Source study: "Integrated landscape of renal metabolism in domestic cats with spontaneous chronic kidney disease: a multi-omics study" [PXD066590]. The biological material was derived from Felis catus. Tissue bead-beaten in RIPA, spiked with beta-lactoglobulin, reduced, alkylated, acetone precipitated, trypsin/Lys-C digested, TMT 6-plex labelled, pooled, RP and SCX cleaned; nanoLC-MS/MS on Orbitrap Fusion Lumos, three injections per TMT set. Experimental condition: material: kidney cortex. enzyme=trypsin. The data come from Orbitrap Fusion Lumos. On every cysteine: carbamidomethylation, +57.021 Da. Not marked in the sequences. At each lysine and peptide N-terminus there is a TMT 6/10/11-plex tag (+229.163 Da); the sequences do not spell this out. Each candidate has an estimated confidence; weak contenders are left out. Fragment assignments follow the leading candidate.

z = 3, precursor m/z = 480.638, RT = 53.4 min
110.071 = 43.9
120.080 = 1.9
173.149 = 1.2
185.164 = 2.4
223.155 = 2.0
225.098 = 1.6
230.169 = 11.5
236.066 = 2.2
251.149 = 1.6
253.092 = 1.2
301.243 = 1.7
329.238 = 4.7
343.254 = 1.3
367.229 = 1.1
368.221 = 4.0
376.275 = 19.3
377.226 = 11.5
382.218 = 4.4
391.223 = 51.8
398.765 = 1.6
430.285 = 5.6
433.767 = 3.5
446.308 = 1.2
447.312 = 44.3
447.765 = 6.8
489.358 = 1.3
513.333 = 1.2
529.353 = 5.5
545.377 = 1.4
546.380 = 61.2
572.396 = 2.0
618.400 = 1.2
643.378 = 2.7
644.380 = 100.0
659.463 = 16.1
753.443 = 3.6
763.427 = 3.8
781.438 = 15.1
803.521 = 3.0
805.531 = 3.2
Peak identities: 376.275 (y1 +K), 447.312 (y2 +A), 546.380 (y3 +V), 659.463 (y4 +L), 398.765 (y5 2+ +H), 329.238 (b1 +V), 430.285 (b2 +T), 529.353 (b3 +V), 644.380 (b4 +D), 781.438 (b5 +H), 391.223 (b5 2+), 447.765 (b6 2+ +L), 763.427 (b5-H2O), 382.218 (b5-H2O 2+), 301.243 (a1), 753.443 (a5), 223.155 (HL-CO internal), 225.098 (DH-CO internal), 251.149 (HL internal), 253.092 (DH internal), 110.071 (imm H), 230.169 (cleaved tag)
Peptide call: VTVDHLVAK (0.99)
PTMs: only the fixed ones; Share of listed intensity explained: 90%; Residues whose order the peaks leave open: none